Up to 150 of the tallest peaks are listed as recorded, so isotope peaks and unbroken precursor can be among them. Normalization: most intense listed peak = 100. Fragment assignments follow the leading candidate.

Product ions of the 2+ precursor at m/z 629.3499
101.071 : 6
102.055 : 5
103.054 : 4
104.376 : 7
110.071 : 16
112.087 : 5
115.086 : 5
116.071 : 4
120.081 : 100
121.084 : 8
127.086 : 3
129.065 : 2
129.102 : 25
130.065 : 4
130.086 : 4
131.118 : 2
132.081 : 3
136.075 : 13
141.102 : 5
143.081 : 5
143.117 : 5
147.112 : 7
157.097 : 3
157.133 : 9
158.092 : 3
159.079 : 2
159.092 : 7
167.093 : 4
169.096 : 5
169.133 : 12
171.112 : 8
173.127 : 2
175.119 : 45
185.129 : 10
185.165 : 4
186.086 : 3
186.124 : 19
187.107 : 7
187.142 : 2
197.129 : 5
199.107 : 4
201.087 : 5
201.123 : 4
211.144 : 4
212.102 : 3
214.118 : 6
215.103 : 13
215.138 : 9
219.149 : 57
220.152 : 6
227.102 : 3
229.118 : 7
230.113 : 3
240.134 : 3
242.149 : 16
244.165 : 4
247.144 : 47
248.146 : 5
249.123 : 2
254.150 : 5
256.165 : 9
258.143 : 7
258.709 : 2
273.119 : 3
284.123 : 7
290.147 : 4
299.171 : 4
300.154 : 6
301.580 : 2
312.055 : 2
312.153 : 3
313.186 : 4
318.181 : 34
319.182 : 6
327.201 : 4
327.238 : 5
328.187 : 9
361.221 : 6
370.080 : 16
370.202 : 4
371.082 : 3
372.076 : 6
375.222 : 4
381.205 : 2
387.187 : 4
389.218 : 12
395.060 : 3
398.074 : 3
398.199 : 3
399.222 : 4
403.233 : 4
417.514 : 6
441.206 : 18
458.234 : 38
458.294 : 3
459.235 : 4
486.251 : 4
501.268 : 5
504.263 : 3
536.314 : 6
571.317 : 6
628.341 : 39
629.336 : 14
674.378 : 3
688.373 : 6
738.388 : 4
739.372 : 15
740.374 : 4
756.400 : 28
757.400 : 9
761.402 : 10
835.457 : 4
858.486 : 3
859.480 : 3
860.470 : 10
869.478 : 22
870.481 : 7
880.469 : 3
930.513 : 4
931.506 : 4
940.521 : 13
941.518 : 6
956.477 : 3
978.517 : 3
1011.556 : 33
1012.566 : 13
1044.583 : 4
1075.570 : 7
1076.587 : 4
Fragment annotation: 175.119 y1 +R, 290.147 y2 +D, 458.234 y4 +PA, 571.317 y5 +L, 756.400 y7 +QG, 869.478 y8 +L, 940.521 y9 +A, 1011.556 y10 +A, 247.144 b2 +FV, 318.181 b3 +A, 389.218 b4 +A, 158.092 y1-NH3, 273.119 y2-NH3, 441.206 y4-NH3, 738.388 y7-H2O, 739.372 y7-NH3, 219.149 a2, 361.221 a4, 115.086 int. AA-CO, 141.102 int. PA-CO, 143.081 int. AA, 143.117 int. VA-CO, 157.133 int. AL-CO, 169.096 int. PA, 171.112 int. VA, 185.129 int. AL, 186.086 int. QG, 211.144 int. LP, 242.149 int. LQ, 256.165 int. AAL, 284.123 int. PAD, 299.171 int. LQG, 313.186 int. ALQ, 101.071 imm(Q), 112.087 imm(R-NH3), 120.081 imm(F), 121.084 imm(F) isotope, 220.152 a2 isotope, 248.146 b2 isotope, 319.182 b3 isotope, 459.235 y4 isotope, 740.374 y7-NH3 isotope, 757.400 y7 isotope, 870.481 y8 isotope, 941.518 y9 isotope, 1012.566 y10 isotope
Putative peptide: FVAALQGLPADR (almost certain)
Matched intensity: 58%
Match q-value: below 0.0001
Protein: Sepiapterin reductase (L490_2079, A0ABR4RA22)
Protein positions: 125-136
Protein's organism: Bordetella bronchiseptica
Precursor neutral mass: 1256.685 Da
Probably mixed in: VDLAVSVAEVEK/2 at m/z 629.85, with 147.112 y1, 215.103 b2, 328.187 b3, 375.222 y3, 399.222 b4, 504.263 y4, 761.402 y7, 860.470 y8, 931.506 y9

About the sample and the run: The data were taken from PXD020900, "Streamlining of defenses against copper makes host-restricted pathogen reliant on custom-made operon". The sample under study is from Bordetella bronchiseptica. Sample conditions: material: cells; medium: Stainer-Scholte medium. Digestion was done with trypsin. The instrument was Q Exactive.